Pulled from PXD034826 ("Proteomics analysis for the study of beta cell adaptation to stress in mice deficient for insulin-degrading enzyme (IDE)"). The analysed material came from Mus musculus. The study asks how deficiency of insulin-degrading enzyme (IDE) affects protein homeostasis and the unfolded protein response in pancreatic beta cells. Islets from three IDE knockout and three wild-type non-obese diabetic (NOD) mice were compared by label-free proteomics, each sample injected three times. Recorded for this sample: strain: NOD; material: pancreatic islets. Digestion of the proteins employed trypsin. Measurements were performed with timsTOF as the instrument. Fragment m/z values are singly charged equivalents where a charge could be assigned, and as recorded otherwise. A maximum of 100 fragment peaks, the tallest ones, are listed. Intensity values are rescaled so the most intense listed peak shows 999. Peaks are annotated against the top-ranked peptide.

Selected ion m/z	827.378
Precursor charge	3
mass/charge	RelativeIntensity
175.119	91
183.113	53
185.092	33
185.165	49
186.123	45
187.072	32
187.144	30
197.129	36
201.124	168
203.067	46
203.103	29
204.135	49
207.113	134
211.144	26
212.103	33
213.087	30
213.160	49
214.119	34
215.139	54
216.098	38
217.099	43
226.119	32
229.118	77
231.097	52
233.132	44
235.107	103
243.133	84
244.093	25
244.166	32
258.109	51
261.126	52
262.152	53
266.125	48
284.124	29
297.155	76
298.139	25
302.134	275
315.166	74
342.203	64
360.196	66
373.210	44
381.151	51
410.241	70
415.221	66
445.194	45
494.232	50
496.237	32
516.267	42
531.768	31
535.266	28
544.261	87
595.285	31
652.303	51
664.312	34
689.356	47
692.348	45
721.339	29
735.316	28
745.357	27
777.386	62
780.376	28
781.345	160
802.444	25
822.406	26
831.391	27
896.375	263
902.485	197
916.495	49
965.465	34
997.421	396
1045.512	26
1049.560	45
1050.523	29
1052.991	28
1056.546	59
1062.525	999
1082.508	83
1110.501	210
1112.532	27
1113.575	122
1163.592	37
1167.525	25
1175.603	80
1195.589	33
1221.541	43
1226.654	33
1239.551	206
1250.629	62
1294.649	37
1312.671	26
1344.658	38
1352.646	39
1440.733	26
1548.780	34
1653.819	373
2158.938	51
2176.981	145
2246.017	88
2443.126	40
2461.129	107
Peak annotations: 175.119: y1, 207.113: a2, 217.099: b2-18, 235.107: b2, 262.152: y2, 381.151: int DQH, 531.768: y9^2, 535.266: y4, 664.312: y5, 777.386: y6, 965.465: y8, 1045.512: y9-17, 1062.525: y9, 1175.603: y10, 1294.649: y11-18, 1312.671: y11, 1440.733: y12, 2246.017: y19
Rank 1: FSSDC[Carbamidomethyl]NTIDQHIPSTLEC[Carbamidomethyl]LSR
Match probability: 99%
PTMs: carbamidomethylation on C5 and carbamidomethylation on C18
Molecular formula: C102H162N30O38S2
Calculated monoisotopic mass: 2479.1108 Da
Explained intensity: 26%
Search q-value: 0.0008
Precursor neutral mass: 2479.112 Da